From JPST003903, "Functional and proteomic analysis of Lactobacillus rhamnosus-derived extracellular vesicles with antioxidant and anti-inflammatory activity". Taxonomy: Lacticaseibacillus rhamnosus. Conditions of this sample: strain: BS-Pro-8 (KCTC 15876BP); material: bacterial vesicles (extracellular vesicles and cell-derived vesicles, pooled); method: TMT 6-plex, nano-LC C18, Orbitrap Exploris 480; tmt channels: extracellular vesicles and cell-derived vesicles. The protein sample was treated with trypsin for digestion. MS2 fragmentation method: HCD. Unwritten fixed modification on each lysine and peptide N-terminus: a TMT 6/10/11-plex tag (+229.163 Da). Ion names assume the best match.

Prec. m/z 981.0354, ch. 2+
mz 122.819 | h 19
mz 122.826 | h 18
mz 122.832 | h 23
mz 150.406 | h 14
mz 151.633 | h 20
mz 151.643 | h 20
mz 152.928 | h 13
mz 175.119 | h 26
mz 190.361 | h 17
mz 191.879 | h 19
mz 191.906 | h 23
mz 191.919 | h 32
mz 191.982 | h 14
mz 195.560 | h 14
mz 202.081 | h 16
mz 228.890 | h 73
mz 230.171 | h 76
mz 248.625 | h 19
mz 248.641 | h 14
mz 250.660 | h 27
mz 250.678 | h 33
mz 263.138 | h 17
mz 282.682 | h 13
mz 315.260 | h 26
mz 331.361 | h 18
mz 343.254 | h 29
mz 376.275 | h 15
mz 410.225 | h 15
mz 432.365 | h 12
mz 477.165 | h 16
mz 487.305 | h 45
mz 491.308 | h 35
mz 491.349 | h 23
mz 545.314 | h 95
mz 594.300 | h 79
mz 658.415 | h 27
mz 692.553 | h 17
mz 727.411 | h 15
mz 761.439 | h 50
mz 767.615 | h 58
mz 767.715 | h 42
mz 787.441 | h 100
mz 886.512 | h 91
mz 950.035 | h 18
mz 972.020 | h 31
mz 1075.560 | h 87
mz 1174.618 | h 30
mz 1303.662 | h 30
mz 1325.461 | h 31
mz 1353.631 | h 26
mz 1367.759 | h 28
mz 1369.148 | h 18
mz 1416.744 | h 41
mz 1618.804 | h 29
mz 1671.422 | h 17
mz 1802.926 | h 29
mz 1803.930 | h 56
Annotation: 787.44: b(5) | 545.31: b(3) | 886.51: b(6) | 1075.56: y(9) | 594.30: y(4) | 230.17: cleaved tag | 1416.74: y(12) | 972.02: precursor-H2O++ | 1303.66: y(11) | 1174.62: y(10) | 1618.80: y(14) | 343.25: b(1) | 1367.76: b(11) | 315.26: a(1) | 175.12: y(1)
Interpretation: ISDLEVPLVGDYQQR 99%
PTMs: only the fixed ones; Molecular formula: C84[13C]4H142N21[15N]O28; Monoisotopic mass: 1960.0468 Da; Precursor mass error: +4.8 ppm; Share of listed intensity explained: 43%; Bonds covered: 7 of 14; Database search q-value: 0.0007; Observed mass: 1960.056 Da